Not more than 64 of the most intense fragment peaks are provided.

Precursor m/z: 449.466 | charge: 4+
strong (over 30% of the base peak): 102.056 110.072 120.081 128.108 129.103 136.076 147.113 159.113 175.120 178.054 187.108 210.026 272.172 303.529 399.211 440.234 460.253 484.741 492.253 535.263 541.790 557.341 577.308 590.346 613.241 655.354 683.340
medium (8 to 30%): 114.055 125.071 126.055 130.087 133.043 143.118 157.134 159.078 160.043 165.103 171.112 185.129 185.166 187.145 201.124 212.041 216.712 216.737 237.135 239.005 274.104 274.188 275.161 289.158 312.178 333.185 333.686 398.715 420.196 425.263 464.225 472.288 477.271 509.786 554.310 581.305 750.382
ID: VHSEC[Carbamidomethyl]LTGDIFHSHR 99%
Formula: C76H115N25O24S
Calculated monoisotopic mass: 1793.8268 Da
Matched intensity: 27%
Bond coverage: 9 of 14
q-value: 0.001
Protein match: Riboflavin biosynthesis protein RibBA (ribBA, A0ABT6TF39)
Precursor neutral mass: 1793.835 Da
Assigned peaks:
175.120 → y1
312.178 → y2
399.211 → y3
683.340 → y5
398.715 → y6^2+
484.741 → y8^2+
535.263 → y9^2+
237.135 → b2
613.241 → b5
274.104 → int(TGD)
102.056 → E immonium
110.072 → H immonium
120.081 → F immonium
133.043 → C(cam) immonium

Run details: The sample is from Cohnella sp. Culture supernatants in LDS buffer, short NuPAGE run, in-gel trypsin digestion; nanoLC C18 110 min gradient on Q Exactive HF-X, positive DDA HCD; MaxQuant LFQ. Sample details: strain: 56 VKM B-36720; genome: JAZDQE000000000; material: culture supernatant (secretome); extract: in-gel tryptic digest. Digestion protease: trypsin. Fragmented by HCD.